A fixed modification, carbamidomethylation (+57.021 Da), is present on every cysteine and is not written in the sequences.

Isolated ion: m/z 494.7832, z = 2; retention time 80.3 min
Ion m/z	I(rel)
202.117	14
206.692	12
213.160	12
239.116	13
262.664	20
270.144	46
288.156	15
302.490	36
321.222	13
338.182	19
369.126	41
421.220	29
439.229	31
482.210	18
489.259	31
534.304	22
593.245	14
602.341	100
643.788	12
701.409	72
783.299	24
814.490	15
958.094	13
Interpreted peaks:
- 489.259: y3
- 602.341: y4
- 701.409: y5
- 814.490: y6
- 288.156: b3
- 270.144: b3-H2O
- 213.160: int(LV)
Match: SSLVIQWR
Probability correct: 99%
Modified residues: none | Theoretical neutral mass: 987.5502 Da | Explained intensity: 47% | Bond coverage: 4 of 7 | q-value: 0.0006 | Measured neutral mass: 987.552 Da

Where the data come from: The biological material was derived from Homo sapiens. Sample details: method: label-free LC-MS/MS, Q Exactive HF-X. Proteolysis: trypsin. Frag. method: HCD.